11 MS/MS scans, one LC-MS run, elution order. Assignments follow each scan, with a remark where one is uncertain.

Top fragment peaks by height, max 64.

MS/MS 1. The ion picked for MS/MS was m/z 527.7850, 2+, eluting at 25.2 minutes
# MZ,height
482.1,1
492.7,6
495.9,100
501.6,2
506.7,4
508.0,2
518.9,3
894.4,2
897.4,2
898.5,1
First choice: not identified

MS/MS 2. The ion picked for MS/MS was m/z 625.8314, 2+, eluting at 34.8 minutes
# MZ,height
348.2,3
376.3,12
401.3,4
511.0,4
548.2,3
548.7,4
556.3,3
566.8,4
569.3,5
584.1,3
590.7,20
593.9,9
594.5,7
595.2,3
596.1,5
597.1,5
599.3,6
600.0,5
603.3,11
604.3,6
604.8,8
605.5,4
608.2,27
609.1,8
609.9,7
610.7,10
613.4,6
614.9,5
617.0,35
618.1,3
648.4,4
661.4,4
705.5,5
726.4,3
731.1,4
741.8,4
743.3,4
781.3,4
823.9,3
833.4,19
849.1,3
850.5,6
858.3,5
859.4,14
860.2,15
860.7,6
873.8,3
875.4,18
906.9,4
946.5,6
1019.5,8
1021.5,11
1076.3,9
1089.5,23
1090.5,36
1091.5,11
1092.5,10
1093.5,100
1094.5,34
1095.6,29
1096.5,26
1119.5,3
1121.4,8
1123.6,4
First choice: [+304.2071]-AGSQGQWGR
Confidence: very likely, 90%
Peak assignments: a1 = 348.2, b1 = 376.3, y5 = 603.3, precursor-H2O^2 = 617.0, b4 = 648.4, b5 = 705.5, b6 = 833.4, y8-NH3 = 858.3, y8 = 875.4, b7 = 1019.5

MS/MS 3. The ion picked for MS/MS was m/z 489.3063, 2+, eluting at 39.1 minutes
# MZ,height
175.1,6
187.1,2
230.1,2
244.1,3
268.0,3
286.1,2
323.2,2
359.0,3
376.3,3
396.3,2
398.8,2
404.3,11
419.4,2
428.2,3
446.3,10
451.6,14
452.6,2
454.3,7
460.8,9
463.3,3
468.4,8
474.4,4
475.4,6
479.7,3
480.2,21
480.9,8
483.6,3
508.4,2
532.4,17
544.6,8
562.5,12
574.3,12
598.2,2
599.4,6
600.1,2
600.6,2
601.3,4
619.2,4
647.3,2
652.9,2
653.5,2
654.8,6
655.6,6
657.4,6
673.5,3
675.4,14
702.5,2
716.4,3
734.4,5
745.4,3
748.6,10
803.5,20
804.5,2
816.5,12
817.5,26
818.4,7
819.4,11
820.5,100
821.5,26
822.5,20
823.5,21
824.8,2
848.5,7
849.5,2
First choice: [+304.2071]-VVVSGGR
Confidence: long shot, 35%
Not ruled out: [+304.2071]-VAIGASR, long shot, 15%
Peak assignments (first sequence): y1 = 175.1, b1 = 404.3, precursor-H2O^2 = 480.2, y6 = 574.3, b6 = 803.5, b6 iso1 = 804.5

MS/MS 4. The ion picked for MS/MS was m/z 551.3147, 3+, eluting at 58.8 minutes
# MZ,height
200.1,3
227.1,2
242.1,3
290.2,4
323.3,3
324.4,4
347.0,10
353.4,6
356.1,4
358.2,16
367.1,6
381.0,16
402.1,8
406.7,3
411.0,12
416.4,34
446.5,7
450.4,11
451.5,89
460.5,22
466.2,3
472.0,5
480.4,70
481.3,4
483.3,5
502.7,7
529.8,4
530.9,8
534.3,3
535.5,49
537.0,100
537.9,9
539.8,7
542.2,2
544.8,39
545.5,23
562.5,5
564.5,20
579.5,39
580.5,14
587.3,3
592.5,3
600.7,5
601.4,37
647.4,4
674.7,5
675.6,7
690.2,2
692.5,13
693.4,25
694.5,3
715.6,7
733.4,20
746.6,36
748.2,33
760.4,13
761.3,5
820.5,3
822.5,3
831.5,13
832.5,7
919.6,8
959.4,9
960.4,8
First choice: unassigned

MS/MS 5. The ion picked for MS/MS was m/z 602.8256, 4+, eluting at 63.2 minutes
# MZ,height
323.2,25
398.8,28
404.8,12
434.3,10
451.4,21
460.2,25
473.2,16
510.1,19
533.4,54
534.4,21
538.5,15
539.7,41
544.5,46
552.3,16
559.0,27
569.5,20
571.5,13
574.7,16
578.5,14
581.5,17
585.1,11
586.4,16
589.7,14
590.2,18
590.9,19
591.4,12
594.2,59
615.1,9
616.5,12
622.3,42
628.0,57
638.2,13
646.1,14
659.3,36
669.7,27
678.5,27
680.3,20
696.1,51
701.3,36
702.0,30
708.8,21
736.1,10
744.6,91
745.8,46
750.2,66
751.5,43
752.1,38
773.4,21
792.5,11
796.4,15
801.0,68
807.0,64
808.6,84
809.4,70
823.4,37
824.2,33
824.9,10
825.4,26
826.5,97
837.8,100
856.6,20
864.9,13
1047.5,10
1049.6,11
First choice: not identified

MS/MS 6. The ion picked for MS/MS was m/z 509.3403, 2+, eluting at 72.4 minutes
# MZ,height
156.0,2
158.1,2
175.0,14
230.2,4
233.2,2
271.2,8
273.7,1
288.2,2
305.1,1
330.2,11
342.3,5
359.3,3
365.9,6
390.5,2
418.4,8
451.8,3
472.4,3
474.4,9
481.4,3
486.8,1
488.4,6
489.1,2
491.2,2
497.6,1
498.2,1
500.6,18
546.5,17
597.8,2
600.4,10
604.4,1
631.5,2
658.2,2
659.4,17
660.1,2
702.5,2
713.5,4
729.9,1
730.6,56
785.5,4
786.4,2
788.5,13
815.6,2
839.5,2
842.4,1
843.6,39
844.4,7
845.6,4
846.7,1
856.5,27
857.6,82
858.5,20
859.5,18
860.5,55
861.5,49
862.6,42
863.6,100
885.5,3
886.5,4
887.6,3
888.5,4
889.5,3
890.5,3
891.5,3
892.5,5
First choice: [+304.2071]-LGALAIR
Confidence: likely, 70%
Peak assignments: y1 = 175.0, y2-NH3 = 271.2, y2 = 288.2, y3-NH3 = 342.3, y3 = 359.3, a1 = 390.5, b1 = 418.4, y4 = 472.4, precursor-H2O^2 = 500.6, b3 = 546.5, y6 = 600.4, b4 = 659.4, b5 = 730.6, a6 = 815.6, b6 = 843.6, b6 iso1 = 844.4

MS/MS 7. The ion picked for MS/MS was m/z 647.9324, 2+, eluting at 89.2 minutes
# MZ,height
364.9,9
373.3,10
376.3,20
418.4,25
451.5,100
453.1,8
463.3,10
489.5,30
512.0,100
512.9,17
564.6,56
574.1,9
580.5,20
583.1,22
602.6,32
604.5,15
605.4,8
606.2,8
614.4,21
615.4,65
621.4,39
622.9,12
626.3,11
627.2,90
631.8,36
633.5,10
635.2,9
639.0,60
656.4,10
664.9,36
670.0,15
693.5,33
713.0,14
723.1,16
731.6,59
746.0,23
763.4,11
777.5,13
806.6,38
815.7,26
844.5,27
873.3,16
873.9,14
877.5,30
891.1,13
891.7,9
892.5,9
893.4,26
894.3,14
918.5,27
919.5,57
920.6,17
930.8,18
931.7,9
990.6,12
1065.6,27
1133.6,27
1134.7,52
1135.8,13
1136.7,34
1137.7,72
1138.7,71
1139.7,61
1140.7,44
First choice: none found

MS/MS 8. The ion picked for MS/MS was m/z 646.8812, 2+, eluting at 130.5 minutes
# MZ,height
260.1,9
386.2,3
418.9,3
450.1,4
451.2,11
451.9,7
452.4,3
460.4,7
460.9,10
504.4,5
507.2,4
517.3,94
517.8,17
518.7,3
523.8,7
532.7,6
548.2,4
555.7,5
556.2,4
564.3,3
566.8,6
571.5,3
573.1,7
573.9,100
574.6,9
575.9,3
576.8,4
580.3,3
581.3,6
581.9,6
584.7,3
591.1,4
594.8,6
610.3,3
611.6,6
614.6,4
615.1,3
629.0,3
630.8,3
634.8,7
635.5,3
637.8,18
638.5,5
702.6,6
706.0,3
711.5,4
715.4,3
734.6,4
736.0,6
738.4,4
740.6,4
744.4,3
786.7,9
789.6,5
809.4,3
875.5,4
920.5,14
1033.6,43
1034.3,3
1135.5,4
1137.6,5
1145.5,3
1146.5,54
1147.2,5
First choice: [+304.2071]-NLGLSMLLQ
Confidence: very likely, 90%
Peak assignments: y2 = 260.1, b3-H2O = 571.5, precursor-H2O^2 = 637.8, b4 = 702.6, y7-NH3 = 744.4, b5 = 789.6, b6 = 920.5, b7 = 1033.6, b8 = 1146.5

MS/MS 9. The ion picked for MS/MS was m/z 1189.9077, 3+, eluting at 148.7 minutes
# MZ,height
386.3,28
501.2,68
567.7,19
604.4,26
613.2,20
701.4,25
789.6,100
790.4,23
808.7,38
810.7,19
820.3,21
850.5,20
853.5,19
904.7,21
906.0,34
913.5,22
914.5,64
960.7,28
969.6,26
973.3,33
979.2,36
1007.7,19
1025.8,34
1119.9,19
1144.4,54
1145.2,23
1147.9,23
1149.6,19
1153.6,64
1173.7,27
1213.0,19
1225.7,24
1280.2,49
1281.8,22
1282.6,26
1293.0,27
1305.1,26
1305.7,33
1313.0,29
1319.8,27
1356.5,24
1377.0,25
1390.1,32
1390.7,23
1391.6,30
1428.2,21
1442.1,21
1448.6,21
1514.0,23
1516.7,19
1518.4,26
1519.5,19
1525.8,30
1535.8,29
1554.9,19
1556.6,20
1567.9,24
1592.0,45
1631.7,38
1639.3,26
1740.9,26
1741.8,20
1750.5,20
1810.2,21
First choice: [+304.2071]-WIGQPPGLSDVLAGLELEDEC[+57.0215]AGC[+57.0215]TDGTFR
Confidence: very likely, 90%
Peak assignments: b2 = 604.4, b4 = 789.6, y8 = 913.5, b16-H2O^2 = 960.7, b16^2 = 969.6, b17^2 = 1025.8, y10 = 1144.4, b8 = 1153.6, b20^2 = 1213.0, b21^2 or y24^2 = 1293.0, y26^2 = 1390.1, b26-H2O^2 = 1535.8, b12 = 1567.9

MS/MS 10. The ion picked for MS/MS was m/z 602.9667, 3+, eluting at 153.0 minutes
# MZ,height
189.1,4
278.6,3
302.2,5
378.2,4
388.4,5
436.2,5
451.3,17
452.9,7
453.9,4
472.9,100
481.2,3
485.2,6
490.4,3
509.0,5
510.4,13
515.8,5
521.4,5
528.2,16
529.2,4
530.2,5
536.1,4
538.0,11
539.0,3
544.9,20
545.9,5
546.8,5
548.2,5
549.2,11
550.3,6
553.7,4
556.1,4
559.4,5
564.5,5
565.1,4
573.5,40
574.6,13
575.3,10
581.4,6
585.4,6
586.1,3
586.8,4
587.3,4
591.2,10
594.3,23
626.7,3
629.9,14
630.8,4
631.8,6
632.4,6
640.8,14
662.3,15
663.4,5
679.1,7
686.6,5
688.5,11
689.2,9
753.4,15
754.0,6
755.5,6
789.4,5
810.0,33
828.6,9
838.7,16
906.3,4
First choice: unidentified

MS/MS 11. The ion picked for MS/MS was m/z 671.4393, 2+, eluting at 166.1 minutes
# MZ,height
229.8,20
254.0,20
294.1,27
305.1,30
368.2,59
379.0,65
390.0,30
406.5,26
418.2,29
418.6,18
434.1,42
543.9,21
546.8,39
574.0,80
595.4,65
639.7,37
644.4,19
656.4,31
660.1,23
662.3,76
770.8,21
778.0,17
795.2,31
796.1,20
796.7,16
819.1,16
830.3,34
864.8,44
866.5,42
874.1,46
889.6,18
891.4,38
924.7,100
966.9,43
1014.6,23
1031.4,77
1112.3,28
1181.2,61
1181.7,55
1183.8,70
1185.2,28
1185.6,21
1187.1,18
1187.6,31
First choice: unassigned

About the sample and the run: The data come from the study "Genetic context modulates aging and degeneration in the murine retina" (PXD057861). The sample was obtained from Mus musculus. Proteomics part of a multi-omics study of retinal aging across nine genetically diverse mouse strains (C57BL/6J, 129S1/SvImJ, NZO/HlLtJ, WSB/EiJ, CAST/EiJ, PWK/PhJ, NOD/ShiLtJ, A/J, BALB/cJ) at 4, 12 and 18+ months in both sexes. Retinal samples were randomized into TMTpro 16-plex multiplexes with a pooled carrier channel, so each run mixes strains and ages. Recorded for this sample: material: retina; mixed conditions: nine mouse strains at 4, 12 and 18 months, both sexes, plus pooled carrier channel. Enzyme: trypsin. MS/MS on Orbitrap Eclipse, fragmentation by CID. Fragments were measured at unit resolution, so match them within 0.5 m/z.